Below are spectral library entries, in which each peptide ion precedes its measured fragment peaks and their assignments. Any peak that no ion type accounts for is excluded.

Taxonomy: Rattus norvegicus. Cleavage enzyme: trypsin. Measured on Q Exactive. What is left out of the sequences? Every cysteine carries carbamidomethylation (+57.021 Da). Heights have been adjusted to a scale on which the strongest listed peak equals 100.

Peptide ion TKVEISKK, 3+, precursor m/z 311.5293
129.102|100.0 (y1-H2O),
130.087|9.9 (y1-NH3),
147.113|16.7 (y1),
212.138|5.7 (b2-H2O),
230.149|7.9 (b2),
275.208|7.7 (y2),
329.221|5.5 (b3),
344.229|5.1 (y3-H2O),
362.241|28.1 (y3),
458.254|16.2 (b4),
475.319|14.9 (y4),
586.349|5.1 (y5-H2O),
604.358|10.2 (y5),
703.433|5.1 (y6)
Match confidence: 0.99

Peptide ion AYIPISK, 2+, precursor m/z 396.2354
129.102|11.7 (y1-H2O),
130.086|2.8 (y1-NH3),
136.075|87.6 (Y immonium),
147.113|7.3 (y1),
183.149|32.7 (internal IP-CO),
207.114|100.0 (a2),
211.145|27.1 (internal IP),
216.133|13.1 (y2-H2O),
234.146|70.8 (y2),
235.107|45.5 (b2),
298.174|15.6 (internal PIS),
324.229|3.3 (internal IPI),
347.229|11.8 (y3),
411.256|3.1 (internal IPIS),
426.267|4.2 (y4-H2O),
444.279|85.3 (y4),
539.351|4.3 (y5-H2O),
557.364|26.5 (y5),
720.425|2.1 (y6)
Match confidence: 0.99

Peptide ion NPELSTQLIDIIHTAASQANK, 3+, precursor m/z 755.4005
129.103|56.0 (y1-H2O),
130.087|25.5 (y1-NH3),
147.113|39.2 (y1),
173.129|23.8 (internal LS-CO),
195.076|54.0 (b2-NH3),
199.108|21.0 (internal PE-CO),
201.123|31.4 (internal LS),
212.103|100.0 (b2),
227.103|44.4 (internal PE),
230.113|27.6 (internal TQ),
261.157|36.7 (y2),
317.143|22.3 (internal STQ),
324.119|58.5 (b3-NH3),
332.193|30.5 (y3),
341.149|80.0 (b3),
342.203|18.0 (internal LID),
430.231|31.4 (internal LSTQ),
437.205|21.2 (b4-NH3),
689.365|29.0 (y7),
790.399|43.7 (y8),
927.451|51.3 (y9),
1040.543|25.7 (y10),
1268.653|37.0 (y12)
Match confidence: 0.99